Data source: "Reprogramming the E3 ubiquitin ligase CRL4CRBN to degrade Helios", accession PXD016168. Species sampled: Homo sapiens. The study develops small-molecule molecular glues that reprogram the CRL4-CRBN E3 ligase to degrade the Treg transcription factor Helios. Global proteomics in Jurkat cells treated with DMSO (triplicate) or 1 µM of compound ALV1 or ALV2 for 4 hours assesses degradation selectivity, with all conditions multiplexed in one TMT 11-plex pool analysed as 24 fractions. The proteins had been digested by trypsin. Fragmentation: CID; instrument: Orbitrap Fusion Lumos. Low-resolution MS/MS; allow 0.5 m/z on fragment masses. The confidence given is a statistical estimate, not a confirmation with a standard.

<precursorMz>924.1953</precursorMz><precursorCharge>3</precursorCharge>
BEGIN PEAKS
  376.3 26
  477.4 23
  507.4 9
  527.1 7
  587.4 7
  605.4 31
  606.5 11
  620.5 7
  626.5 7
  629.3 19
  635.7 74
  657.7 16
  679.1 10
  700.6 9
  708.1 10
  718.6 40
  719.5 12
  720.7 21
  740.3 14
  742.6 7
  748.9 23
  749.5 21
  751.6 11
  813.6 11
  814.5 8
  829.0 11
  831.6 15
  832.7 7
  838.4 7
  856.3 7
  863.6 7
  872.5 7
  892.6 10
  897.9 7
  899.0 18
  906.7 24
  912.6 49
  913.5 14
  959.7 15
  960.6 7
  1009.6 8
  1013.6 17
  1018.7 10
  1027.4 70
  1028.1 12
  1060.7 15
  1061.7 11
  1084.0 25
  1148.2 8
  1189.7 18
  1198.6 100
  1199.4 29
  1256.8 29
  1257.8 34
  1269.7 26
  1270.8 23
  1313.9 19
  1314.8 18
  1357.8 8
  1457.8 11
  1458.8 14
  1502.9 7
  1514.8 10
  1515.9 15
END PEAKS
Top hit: (tmt)-PVQTSAVTGQASTGPVTQIIQTK(tmt) 98%
Modified residues: a TMT 6/10/11-plex tag on the N-terminus and a TMT 6/10/11-plex tag on K23
Chemical formula: C115[13C]8H210N30[15N]2O39
Precursor error: -0.0 ppm
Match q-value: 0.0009
Source protein: Host cell factor 1 (HCFC1, P51610)
Observed mass: 2769.564 Da
Residues the ladder does not order: P1-S5, G9-A11, P15-V16
Explained peaks:
BEGIN PEAKS
  376.3 26 = y1
  477.4 23 = y2
  507.4 9 = b8 2+
  527.1 7 = ?
  587.4 7 = y3-H2O
  605.4 31 = y3
  606.5 11 = y3 isotope
  620.5 7 = ?
  626.5 7 = b11-H2O 2+
  629.3 19 = ?
  635.7 74 = b11 2+
  657.7 16 = ?
  679.1 10 = b12 2+
  700.6 9 = y4-H2O
  708.1 10 = y11 2+
  718.6 40 = y4
  719.5 12 = y4 isotope
  720.7 21 = ?
  740.3 14 = ?
  742.6 7 = b5
  748.9 23 = b14-H2O 2+
  749.5 21 = ?
  751.6 11 = y12 2+
  813.6 11 = b6
  814.5 8 = ?
  829.0 11 = ?
  831.6 15 = y5
  832.7 7 = y5 isotope
  838.4 7 = ?
  856.3 7 = b16 2+
  863.6 7 = ?
  872.5 7 = ?
  892.6 10 = ?
  897.9 7 = ?
  899.0 18 = ?
  906.7 24 = b17 2+
  912.6 49 = b7
  913.5 14 = b7 isotope
  959.7 15 = y6
  960.6 7 = y6 isotope
  1009.6 8 = ?
  1013.6 17 = b8
  1018.7 10 = ?
  1027.4 70 = b19 2+
  1028.1 12 = ?
  1060.7 15 = y7
  1061.7 11 = y7 isotope
  1084.0 25 = b20 2+
  1148.2 8 = ?
  1189.7 18 = ?
  1198.6 100 = b10 or b22 2+
  1199.4 29 = ?
  1256.8 29 = y9
  1257.8 34 = ?
  1269.7 26 = b11
  1270.8 23 = b11 isotope
  1313.9 19 = y10
  1314.8 18 = y10 isotope
  1357.8 8 = ?
  1457.8 11 = b13
  1458.8 14 = ?
  1502.9 7 = ?
  1514.8 10 = b14
  1515.9 15 = ?
END PEAKS